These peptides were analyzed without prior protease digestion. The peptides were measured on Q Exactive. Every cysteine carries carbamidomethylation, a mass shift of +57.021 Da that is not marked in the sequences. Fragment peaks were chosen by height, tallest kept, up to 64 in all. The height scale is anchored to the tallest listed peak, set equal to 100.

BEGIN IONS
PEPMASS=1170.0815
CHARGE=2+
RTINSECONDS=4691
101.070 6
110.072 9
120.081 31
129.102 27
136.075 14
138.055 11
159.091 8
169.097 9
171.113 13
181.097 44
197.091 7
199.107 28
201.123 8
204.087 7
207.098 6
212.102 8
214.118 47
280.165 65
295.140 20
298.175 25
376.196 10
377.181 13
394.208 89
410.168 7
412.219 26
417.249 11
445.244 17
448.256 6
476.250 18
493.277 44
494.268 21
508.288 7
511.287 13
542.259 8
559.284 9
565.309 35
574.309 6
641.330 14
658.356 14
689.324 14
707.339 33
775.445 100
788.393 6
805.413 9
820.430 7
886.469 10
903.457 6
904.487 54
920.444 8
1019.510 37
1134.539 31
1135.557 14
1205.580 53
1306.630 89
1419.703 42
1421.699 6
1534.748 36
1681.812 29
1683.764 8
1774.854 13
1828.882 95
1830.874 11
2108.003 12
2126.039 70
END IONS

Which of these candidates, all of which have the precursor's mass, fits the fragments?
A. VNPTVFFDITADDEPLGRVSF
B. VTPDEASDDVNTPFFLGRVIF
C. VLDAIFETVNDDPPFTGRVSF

A, that is, VNPTVFFDITADDEPLGRVSF.

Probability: 99%
Explained peaks: 120.08 immonium F, 171.11 int. LG, 181.10 int. PT-H2O, 197.09 b2-NH3, 199.11 int. PT, 201.12 int. TV, 212.10 int. NP, 214.12 b2, 280.17 int. PTV-H2O, 298.18 int. PTV, 394.21 b4-H2O, 410.17 int. FFD, 412.22 b4, 445.24 int. PTVF, 493.28 b5-H2O, 508.29 y4, 511.29 b5, 565.31 y5, 641.33 b6-NH3, 658.36 b6, 707.34 int. PTVFFD, 775.45 y7, 788.39 b7-NH3, 886.47 y8-H2O, 904.49 y8, 920.44 b8, 1019.51 y9, 1134.54 y10, 1205.58 y11, 1306.63 y12, 1419.70 y13, 1534.75 y14, 1681.81 y15, 1774.85 b16, 1828.88 y16, 2126.04 y19